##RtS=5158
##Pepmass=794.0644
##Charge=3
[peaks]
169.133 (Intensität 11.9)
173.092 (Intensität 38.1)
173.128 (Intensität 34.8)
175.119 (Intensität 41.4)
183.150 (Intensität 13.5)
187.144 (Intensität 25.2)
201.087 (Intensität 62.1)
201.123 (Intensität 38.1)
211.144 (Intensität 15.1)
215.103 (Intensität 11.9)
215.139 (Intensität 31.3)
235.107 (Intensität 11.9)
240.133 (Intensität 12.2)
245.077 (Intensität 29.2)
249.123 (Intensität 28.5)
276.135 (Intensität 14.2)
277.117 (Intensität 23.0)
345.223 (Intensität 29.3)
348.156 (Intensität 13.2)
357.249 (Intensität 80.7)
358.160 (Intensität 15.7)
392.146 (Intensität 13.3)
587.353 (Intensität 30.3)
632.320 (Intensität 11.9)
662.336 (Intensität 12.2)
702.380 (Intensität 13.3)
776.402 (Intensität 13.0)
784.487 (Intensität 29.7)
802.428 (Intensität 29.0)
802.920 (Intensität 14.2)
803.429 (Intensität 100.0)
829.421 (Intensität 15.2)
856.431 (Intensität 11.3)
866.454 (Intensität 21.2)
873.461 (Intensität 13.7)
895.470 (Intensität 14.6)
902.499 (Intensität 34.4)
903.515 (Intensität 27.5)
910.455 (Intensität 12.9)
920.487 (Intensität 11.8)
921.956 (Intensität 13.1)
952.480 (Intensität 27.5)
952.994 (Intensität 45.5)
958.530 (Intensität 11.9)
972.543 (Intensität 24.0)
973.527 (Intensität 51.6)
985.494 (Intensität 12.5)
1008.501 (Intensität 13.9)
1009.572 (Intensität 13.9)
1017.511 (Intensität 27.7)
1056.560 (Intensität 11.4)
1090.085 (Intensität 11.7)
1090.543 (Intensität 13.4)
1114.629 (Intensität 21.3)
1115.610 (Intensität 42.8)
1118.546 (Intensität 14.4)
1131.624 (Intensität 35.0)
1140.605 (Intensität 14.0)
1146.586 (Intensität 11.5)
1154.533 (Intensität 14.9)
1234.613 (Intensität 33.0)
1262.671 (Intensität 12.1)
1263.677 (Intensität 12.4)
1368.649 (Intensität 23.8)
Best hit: AEFQ(deam)DALEKLNM(ox)GITDLQ(deam)GLR
Match probability: 25%
Runners-up: AEFQDALEKLNM(ox)GITDLQ(deam)GLR via the M+1 peak, 15%; none of these, 60%
Observed mass: 2379.171 Da
Interpreted peaks for the first candidate: a2 at 173.092; y1 at 175.119; b2 at 201.087; y3 at 345.223; b3 at 348.156; int(DLQ(deam)) at 358.160; int(FQ(deam)D) at 392.146; y5 at 587.353; y6 at 702.380; y14^2 at 802.920; y7 at 803.429; y17^2 at 952.480; y9 at 973.527; y18-17^2 at 1008.501; y19^2 at 1090.543; b10 at 1146.586; y11 at 1234.613

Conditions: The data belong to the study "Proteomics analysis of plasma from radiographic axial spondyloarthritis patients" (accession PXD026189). Taxonomy: Homo sapiens. Conditions of this sample: material: depleted plasma; treatment: adalimumab; clinical group: axial spondyloarthritis, non-responder. The digestion used trypsin. The mass spectrometer was Q Exactive HF.